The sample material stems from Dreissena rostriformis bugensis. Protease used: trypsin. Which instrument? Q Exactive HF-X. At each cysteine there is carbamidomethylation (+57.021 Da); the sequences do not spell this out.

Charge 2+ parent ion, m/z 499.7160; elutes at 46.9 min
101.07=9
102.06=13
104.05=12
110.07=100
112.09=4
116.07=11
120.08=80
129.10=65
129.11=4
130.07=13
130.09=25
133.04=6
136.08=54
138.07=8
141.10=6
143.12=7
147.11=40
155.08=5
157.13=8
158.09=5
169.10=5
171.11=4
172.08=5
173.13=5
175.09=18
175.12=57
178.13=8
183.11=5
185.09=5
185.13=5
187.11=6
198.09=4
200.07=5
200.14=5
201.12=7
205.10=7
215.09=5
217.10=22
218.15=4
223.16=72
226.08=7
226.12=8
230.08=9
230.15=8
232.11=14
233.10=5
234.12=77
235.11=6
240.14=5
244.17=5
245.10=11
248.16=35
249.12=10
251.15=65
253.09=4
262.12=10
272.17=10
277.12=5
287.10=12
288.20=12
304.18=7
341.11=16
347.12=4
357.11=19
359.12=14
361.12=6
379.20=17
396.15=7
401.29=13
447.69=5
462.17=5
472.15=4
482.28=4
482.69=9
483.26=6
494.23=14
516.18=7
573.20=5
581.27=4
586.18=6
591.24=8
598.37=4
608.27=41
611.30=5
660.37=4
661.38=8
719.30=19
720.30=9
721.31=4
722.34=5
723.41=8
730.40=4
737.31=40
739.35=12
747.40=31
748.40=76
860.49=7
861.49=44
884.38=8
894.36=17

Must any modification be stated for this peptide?
Nope.

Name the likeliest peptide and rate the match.
#1 NFENDMTK (99%)

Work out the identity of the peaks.
y1 147.11; y2 248.16; y3 379.20; y4 494.23; y5 608.27; y6 737.31; y7 884.38; b2 262.12; y1-H2O 129.10; y1-NH3 130.09; y2-H2O 230.15; y6-H2O 719.30; a2 234.12; internal-END-H2O 341.11; internal-END 359.12; internal-NDM 361.12; internal-NDMT 462.17; imm. E 102.06; imm. M 104.05; imm. F 120.08

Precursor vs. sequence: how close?
m/z (calc) = 499.7160; error = 0.0 ppm.

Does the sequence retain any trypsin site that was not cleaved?
Missed sites: 0.

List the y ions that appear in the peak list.
y1, y2, y3, y4, y5, y6 and y7.